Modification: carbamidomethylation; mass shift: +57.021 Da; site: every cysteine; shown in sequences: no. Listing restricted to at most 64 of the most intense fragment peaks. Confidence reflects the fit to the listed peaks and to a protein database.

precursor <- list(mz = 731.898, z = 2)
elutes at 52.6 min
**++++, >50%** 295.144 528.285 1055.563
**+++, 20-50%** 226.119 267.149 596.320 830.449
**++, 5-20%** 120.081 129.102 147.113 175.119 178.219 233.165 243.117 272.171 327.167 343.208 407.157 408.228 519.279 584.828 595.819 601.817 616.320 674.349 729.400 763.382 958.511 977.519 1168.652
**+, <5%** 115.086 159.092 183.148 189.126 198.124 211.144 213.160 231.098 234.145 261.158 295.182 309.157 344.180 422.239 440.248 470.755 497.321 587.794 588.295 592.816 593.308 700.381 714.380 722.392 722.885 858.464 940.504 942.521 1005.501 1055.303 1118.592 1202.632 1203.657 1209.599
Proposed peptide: FFLPQTLSWAPR
Estimated confidence: secure
Modified residues: none
Chemical formula: C72H103N17O16
Share of listed intensity explained: 75%
Backbone bonds with an ion: 9 of 11
Residues whose order the peaks leave open: S8-W9
Annotation:
120.081: F immonium
159.092: W immonium
175.119: y1
183.148: LP-CO internal
198.124: PQ-CO internal
211.144: LP internal
226.119: PQ internal
233.165: FL-CO internal
261.158: FL internal
267.149: a2
272.171: y2
295.144: b2
309.157: PQT-H2O internal
327.167: PQT internal
343.208: y3
408.228: b3
440.248: LPQT internal
470.755: y8-H2O²⁺
519.279: y9-H2O²⁺
528.285: y9²⁺
584.828: y10²⁺
616.320: y5
722.885: p-H2O²⁺
729.400: y6
830.449: y7
940.504: y8-H2O
958.511: y8
1055.563: y9
1168.652: y10

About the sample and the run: Sample details: run type: standard; material: synthetic tryptic peptide pool. Recorded with HCD fragmentation (instrument: Orbitrap Fusion ETD). Origin: chemical peptide synthesis.